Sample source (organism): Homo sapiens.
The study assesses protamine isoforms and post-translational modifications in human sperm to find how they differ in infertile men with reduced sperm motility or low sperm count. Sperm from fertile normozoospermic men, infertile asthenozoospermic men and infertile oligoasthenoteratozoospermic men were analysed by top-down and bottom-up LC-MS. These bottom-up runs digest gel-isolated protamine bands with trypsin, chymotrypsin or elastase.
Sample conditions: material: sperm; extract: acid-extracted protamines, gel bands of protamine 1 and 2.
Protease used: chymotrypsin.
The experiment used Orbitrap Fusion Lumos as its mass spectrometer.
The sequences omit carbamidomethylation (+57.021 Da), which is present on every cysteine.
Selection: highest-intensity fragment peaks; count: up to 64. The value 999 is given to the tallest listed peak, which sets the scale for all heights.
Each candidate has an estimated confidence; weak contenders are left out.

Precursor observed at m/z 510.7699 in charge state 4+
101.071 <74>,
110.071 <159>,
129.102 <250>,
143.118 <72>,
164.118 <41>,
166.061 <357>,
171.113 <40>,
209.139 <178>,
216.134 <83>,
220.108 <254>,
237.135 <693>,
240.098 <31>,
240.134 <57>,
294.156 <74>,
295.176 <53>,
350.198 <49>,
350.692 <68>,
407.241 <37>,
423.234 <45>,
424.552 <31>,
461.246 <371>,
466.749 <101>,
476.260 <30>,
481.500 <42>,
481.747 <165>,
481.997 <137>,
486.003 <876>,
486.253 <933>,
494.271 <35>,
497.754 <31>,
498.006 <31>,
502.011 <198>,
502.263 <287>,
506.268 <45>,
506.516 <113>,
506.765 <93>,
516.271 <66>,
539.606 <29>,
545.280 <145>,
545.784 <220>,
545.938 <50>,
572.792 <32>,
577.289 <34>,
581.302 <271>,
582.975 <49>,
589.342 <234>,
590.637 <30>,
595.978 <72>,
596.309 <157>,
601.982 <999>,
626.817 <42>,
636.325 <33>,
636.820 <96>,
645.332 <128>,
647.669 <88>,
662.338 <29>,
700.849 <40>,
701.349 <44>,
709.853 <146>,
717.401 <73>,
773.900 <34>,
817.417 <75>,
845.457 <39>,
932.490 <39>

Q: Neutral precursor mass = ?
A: (m/z − 1.00728) × 4 = 2039.050 Da.

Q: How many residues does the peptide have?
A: Number of residues: 20.

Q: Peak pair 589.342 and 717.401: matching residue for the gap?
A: Between the peaks lies a gap of 128.059, matching glutamine (Q), for which the residue mass is 128.059.

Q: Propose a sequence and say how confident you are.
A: {"VHGLSKEQASASGAQKGRTQ": 0.99}

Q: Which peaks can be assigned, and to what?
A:
- y18+++, 601.98
- y19++++ M+1, 486.25
- y19++++, 486.00
- b2, 237.14
- y4, 461.25
- y10++, 502.26
- y12++, 581.30
- y5, 589.34
- y11++, 545.78
- a2, 209.14
- imm(H), 110.07
- y14++, 709.85
- y16+++, 545.28
- y13++, 645.33
- parent-NH3++++, 506.52
- y9++, 466.75
- y13-NH3++, 636.82
- parent-NH3++++ M+1, 506.77
- y19+++, 647.67
- int. SK, 216.13
- y16++, 817.42
- imm(Q), 101.07
- b3, 294.16
- y6, 717.40
- int. GL-CO, 143.12
- y6-NH3++, 350.69
- y15+++, 516.27
- y5++, 295.18
- y17+++, 582.98
- y6-H2O++, 350.20
- y8++, 423.23
- parent-H2O++++, 506.27
- y14-H2O++ M+1, 701.35
- b13++, 626.82
- y14-H2O++, 700.85
- int. GL, 171.11
- y8, 845.46
- y9, 932.49
- b4, 407.24
- b5, 494.27
- y15++, 773.90
- y13-H2O++, 636.33
- y12-NH3++, 572.79
- b5-H2O, 476.26
- b14++, 662.34